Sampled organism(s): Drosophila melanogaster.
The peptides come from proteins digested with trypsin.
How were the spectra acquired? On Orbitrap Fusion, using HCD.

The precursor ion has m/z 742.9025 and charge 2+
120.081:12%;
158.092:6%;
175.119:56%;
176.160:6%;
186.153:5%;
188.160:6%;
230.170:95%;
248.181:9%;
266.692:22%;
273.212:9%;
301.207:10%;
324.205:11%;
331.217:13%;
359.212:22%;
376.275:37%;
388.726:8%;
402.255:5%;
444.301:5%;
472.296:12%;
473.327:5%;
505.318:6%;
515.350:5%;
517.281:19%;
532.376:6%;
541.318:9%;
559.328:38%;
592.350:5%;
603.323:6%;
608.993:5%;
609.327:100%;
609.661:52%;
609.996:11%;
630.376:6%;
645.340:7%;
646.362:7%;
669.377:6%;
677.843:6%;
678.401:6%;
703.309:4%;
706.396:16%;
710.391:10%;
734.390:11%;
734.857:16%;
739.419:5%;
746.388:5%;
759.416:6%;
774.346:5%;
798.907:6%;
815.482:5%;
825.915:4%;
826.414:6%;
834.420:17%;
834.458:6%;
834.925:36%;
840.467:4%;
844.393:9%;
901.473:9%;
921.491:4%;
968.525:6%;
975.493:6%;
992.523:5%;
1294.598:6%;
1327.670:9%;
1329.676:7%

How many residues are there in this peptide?
Length: 9 residues.

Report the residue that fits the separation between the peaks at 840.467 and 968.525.
Observed difference: 128.058. Matching residue: glutamine (Q). Residue mass: 128.059.

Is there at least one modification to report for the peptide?
Yes. Present: a TMT 6/10/11-plex tag on the N-terminus and a TMT 6/10/11-plex tag on K9.

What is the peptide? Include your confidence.
(tmt)-ATDQTFSEK(tmt)
Est. probability: 0.99

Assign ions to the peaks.
120.081  imm(F)
230.170  intact tag
273.212  a1
301.207  b1
376.275  y1
402.255  b2
505.318  y2
517.281  b3
592.350  y3
645.340  b4
734.390  precursor-NH3++
739.419  y4
746.388  b5
840.467  y5
968.525  y6

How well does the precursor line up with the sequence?
The theoretical value, m/z 742.9035, yields a relative error of -1.3 ppm.

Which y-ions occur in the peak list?
y1, y2, y3, y4, y5 and y6.